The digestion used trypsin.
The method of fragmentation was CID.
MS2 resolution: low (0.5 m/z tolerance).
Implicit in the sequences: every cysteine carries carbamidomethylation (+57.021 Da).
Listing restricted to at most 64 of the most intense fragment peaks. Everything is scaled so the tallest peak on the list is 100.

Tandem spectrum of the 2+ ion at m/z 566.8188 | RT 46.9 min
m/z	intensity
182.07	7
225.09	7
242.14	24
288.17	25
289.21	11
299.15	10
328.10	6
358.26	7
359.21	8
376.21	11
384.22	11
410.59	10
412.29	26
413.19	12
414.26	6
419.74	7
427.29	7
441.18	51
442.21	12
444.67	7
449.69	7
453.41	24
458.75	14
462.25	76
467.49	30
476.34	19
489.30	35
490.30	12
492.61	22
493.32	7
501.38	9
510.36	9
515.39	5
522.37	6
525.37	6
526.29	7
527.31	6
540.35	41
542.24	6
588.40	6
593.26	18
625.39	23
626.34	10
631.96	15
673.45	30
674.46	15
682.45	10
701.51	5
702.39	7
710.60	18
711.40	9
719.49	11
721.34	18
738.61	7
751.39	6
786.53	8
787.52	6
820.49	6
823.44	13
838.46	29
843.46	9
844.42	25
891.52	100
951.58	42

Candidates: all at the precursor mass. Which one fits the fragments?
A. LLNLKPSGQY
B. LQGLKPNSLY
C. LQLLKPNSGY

B fits best.

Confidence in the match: 0.99
Interpreted peaks: 891.52 (y8) | 951.58 (b9) | 540.35 (b5) | 838.46 (b8) | 412.29 (b4) | 242.14 (b2) | 721.34 (y6) | 593.26 (y5) | 384.22 (a4) | 376.21 (b7++) | 299.15 (b3) | 510.36 (y9++) | 225.09 (b2-NH3) | 182.07 (y1) | 419.74 (b8++) | 820.49 (b8-H2O) | 522.37 (b5-H2O) | 751.39 (b7)